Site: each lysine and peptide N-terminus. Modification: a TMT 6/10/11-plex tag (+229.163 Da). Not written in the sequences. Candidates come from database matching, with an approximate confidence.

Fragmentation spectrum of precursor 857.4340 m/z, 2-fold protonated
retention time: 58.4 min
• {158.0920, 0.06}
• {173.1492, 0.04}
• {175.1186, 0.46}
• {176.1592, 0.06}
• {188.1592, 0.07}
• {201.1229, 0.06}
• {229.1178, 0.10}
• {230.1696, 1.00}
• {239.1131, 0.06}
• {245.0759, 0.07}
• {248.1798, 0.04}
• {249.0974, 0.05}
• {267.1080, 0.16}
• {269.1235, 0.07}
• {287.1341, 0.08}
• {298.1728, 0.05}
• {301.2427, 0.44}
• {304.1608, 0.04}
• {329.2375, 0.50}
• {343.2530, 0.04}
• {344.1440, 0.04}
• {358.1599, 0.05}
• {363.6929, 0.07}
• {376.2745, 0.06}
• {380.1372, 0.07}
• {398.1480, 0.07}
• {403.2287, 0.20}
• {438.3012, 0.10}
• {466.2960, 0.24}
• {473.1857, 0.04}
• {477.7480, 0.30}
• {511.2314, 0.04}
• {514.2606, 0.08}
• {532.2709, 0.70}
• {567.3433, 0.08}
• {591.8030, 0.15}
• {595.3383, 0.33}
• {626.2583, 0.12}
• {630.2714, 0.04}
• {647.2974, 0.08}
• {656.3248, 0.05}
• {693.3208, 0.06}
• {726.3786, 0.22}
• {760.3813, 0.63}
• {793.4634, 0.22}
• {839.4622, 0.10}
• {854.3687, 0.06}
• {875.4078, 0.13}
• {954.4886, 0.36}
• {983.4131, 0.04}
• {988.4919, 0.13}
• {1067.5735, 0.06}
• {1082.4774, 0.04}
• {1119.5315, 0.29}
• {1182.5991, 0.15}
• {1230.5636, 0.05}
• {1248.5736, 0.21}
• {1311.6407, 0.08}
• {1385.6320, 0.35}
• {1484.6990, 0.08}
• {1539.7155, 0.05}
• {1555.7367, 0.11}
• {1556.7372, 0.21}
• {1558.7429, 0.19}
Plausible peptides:
1) VHEMLDIDEVER (99%)
Modifications: only the fixed ones
Chemical formula: C70[13C]4H121N18[15N]O25S
Calculated mass: 1712.8606 Da
Precursor mass error: -4.2 ppm
Share of listed intensity explained: 84%
Bond coverage: 11 of 11
Neutral mass: 1712.853 Da
Marked peaks: 158.09 = y1-NH3, 175.12 = y1, 201.12 = int(LD-CO), 229.12 = int(LD), 230.17 = tag ion, 239.11 = int(HE-CO), 245.08 = int(DE), 249.10 = int(HE-H2O), 267.11 = int(HE), 287.13 = y2-NH3, 301.24 = a1, 304.16 = y2, 329.24 = b1, 344.14 = int(DID), 358.16 = int(IDE), 380.14 = int(HEM-H2O), 398.15 = int(HEM), 403.23 = y3, 438.30 = a2, 466.30 = b2, 473.19 = int(DIDE), 477.75 = b6++, 511.23 = int(HEML), 514.26 = y4-H2O, 532.27 = y4, 567.34 = a3, 591.80 = b8++, 595.34 = b3, 630.27 = y5-NH3, 647.30 = y5, 656.32 = b9++, 693.32 = y11++, 726.38 = b4, 760.38 = y6, 839.46 = b5, 875.41 = y7, 954.49 = b6, 988.49 = y8, 1067.57 = b7, 1119.53 = y9, 1182.60 = b8, 1230.56 = y10-H2O, 1248.57 = y10, 1311.64 = b9, 1385.63 = y11

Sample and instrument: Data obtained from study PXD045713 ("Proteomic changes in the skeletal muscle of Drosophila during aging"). The analysed material came from Drosophila melanogaster. Conditions of this sample: run type: fraction series; strain: w1118; material: thorax (skeletal muscle), male; mixed conditions: age 1 week and 8 weeks; fraction: 5. Protease used: trypsin. Tandem mass spectra were obtained on Orbitrap Fusion by means of HCD fragmentation.